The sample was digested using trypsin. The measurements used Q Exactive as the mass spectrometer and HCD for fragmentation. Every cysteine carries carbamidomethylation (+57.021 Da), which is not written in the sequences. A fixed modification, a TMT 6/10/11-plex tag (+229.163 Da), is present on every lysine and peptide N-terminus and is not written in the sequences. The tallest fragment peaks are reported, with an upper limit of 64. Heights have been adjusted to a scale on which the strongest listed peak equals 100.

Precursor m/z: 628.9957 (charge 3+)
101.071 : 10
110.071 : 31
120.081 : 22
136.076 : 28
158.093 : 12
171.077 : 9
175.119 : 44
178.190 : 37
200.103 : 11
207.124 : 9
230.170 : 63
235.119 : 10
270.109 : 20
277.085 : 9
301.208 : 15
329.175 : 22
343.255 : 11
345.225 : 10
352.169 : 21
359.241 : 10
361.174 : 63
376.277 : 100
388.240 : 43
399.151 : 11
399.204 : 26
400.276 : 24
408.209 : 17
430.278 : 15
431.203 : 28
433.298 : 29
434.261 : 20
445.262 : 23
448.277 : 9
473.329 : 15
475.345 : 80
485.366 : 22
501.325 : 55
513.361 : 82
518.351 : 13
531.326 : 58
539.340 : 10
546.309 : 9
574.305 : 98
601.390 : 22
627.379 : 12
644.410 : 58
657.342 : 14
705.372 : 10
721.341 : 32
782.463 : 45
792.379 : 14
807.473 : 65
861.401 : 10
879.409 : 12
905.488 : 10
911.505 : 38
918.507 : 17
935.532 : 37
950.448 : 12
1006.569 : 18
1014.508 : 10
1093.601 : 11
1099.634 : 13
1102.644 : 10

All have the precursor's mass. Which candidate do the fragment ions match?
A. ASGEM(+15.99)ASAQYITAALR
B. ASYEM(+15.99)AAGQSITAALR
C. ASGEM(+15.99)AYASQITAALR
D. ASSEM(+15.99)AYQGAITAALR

ASGEM(+15.99)ASAQYITAALR, option A. b and y ions that find a matching peak: 17 for A, 7 for B, 12 for C and 7 for D.

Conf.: very strong
Peak identities:
- Q immonium, 101.07
- Y immonium, 136.08
- y1-17, 158.09
- y1, 175.12
- whole tag, 230.17
- b1, 301.21
- y3, 359.24
- b2, 388.24
- y4, 430.28
- b3, 445.26
- y5, 531.33
- a4, 546.31
- b4, 574.31
- y6-17, 627.38
- y6, 644.41
- b5-64, 657.34
- b5, 721.34
- b6, 792.38
- y7, 807.47
- b7-18, 861.40
- b7, 879.41
- y8-17, 918.51
- y8, 935.53
- b8, 950.45
- y9, 1006.57
- b9-64, 1014.51
- y10, 1093.60